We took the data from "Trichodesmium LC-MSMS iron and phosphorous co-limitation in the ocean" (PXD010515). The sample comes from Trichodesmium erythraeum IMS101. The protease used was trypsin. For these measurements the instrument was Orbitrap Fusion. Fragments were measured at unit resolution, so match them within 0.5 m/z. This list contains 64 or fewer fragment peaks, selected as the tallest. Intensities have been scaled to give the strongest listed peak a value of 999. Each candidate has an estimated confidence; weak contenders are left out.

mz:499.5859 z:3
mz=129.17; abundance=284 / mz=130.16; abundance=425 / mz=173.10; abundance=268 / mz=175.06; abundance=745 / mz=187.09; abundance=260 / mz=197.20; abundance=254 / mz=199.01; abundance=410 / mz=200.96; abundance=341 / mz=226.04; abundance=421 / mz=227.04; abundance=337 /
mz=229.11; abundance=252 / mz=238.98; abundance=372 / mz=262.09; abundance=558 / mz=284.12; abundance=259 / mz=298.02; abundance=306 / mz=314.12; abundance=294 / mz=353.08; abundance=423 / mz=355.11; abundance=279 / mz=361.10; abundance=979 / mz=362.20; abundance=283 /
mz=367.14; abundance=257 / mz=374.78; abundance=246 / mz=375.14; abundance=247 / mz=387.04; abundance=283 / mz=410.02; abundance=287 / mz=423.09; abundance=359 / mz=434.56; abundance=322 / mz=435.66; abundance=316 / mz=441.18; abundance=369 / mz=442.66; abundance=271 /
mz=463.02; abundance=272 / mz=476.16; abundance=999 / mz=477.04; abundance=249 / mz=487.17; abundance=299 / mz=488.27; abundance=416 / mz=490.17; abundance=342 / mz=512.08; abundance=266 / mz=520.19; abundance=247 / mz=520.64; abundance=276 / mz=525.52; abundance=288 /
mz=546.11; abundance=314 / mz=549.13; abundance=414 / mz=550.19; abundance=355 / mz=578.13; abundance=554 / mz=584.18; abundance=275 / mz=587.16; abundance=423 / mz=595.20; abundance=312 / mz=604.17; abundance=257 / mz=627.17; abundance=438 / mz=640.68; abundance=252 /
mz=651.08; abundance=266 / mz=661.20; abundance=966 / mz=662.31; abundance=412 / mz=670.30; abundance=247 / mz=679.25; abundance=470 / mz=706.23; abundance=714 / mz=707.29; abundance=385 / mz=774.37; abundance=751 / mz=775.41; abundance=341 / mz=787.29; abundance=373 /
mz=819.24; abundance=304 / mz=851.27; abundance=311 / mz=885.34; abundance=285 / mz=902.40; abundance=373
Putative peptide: QDLTHQLGQDVSR (confident)
Mods: none
Matched intensity: 36%
Bond coverage: 10 of 12
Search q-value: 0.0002
Protein: EamA domain-containing protein (Tery_0269, Q119S2)
Residues: 36-48
Observed mass: 1495.736 Da
Stretches of unproven order: Q1-D2, L3-T4
Assignments: 175.06 y1 | 226.04 b2-H2O | 262.09 y2 | 361.10 y3 | 442.66 y8-H2O²⁺ | 476.16 y4 | 477.04 y4 iso1 | 520.64 y9²⁺ | 595.20 b5 | 604.17 y5 | 627.17 y11²⁺ | 661.20 y6 | 662.31 y6 iso1 | 774.37 y7 | 775.41 y7 iso1 | 885.34 y8-NH3 | 902.40 y8